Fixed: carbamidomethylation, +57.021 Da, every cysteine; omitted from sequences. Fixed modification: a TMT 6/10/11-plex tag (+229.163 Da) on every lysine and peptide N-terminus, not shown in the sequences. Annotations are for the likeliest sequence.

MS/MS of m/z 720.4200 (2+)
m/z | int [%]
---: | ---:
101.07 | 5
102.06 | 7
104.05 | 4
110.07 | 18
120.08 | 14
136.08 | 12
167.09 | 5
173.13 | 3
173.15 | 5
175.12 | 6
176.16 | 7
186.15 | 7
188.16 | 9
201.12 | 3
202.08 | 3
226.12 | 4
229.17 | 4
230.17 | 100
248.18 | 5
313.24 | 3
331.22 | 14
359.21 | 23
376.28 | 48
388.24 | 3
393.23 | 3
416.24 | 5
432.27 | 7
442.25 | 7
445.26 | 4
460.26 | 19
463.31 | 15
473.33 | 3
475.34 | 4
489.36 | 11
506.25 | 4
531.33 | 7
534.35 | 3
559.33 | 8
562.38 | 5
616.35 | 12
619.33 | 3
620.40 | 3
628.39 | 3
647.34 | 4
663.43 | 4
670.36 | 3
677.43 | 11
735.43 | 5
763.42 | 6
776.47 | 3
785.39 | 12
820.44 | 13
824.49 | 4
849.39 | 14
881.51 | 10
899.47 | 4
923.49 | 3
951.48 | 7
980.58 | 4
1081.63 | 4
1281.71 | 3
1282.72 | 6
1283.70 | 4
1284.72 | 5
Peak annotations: {"immonium E": 102.06, "immonium M": 104.05, "immonium F": 120.08, "int(TV-CO)": 173.13, "int(TV)": 201.12, "cleaved tag": 230.17, "a1": 331.22, "b1": 359.21, "y1": 376.28, "a2": 432.27, "b2-H2O": 442.25, "b2": 460.26, "y2": 489.36, "a3": 531.33, "b3": 559.33, "b4": 616.35, "y3": 620.40, "y4": 677.43, "a5": 735.43, "b5": 763.42, "b6": 820.44, "y5": 824.49, "y6": 881.51, "a7": 923.49, "b7": 951.48, "y7": 980.58, "y8": 1081.63}
Putative peptide: ETVGFGMLK (0.99)
Mods: only the fixed ones
Error: -0.4 ppm
Share of listed intensity explained: 63%
Cleavages seen: 8 of 8
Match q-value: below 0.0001
Protein match: Ragulator complex protein LAMTOR2 (Lamtor2, Q9JHS3)
Residues: 97-105
Taxon: Mus musculus
Measured neutral mass: 1438.825 Da
Order not shown by the fragments: none

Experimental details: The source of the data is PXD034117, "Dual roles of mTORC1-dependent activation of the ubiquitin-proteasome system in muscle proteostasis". Sample species: Mus musculus. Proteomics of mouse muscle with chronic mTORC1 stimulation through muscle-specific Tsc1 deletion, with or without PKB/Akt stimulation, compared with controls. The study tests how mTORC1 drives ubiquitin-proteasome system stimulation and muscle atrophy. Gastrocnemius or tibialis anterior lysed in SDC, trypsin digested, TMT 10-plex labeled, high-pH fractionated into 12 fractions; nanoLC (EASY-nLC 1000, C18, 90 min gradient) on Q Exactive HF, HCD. Sample conditions: material: skeletal muscle. The sample was digested using trypsin. The experiment used Q Exactive HF as its mass spectrometer.